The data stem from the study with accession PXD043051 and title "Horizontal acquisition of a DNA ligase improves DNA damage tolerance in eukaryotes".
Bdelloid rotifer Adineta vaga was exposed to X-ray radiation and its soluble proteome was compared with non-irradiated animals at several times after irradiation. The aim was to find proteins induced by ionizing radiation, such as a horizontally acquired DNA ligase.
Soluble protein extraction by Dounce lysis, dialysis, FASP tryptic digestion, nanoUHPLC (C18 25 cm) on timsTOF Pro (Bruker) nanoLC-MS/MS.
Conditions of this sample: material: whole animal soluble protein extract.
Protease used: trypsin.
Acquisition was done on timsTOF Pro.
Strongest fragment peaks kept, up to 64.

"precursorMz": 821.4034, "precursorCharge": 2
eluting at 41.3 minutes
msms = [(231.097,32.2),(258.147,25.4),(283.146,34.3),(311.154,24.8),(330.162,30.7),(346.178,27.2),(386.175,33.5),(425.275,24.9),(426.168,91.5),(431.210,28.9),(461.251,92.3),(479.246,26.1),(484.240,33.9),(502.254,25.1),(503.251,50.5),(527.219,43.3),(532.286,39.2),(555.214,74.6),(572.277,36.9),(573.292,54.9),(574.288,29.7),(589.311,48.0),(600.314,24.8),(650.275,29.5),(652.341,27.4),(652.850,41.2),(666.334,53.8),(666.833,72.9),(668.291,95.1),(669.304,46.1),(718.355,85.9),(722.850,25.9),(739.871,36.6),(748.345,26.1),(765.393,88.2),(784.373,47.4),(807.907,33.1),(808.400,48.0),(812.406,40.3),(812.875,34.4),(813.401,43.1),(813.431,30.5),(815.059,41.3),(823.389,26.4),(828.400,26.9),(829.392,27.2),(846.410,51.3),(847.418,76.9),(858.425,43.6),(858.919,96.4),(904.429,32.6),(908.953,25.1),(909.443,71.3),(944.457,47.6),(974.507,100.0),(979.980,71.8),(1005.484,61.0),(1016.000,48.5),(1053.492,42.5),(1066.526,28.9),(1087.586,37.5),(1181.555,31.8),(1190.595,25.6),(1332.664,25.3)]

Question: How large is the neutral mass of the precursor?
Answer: M = (m/z − 1.00728) × 2 = 1640.792 Da.

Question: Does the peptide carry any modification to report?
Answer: No, nothing to report.

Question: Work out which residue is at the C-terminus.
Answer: Lysine, written K.

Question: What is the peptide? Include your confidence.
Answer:
  YFDEIKQEQWQK (99%)

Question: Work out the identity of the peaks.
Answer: 974.507 = y7, 668.291 = b5, 461.251 = y3, 426.168 = b3, 718.355 = y5, 555.214 = b4, 666.833 = y10²⁺ isotope, 666.334 = y10²⁺, 846.410 = y6, 589.311 = y4, 527.219 = a4, 1053.492 = b8, 812.406 = precursor-H2O²⁺, 1087.586 = y8, 572.277 = y4-NH3, 739.871 = y11²⁺, 812.875 = precursor-NH3²⁺, 283.146 = a2, 1181.555 = b9, 650.275 = b5-H2O, 829.392 = y6-NH3, 828.400 = y6-H2O, 479.246 = y7-NH3²⁺, 748.345 = b11²⁺, 258.147 = y2-NH3, 600.314 = y9-NH3²⁺

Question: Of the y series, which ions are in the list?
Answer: y3, y4, y5, y6, y7, y8, y10 and y11.

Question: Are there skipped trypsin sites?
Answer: Yes; the enzyme missed 1, after K6.

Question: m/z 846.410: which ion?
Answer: The peak at m/z 846.410 belongs to y6, i.e. the last 6 residues (QEQWQK), charge 1+.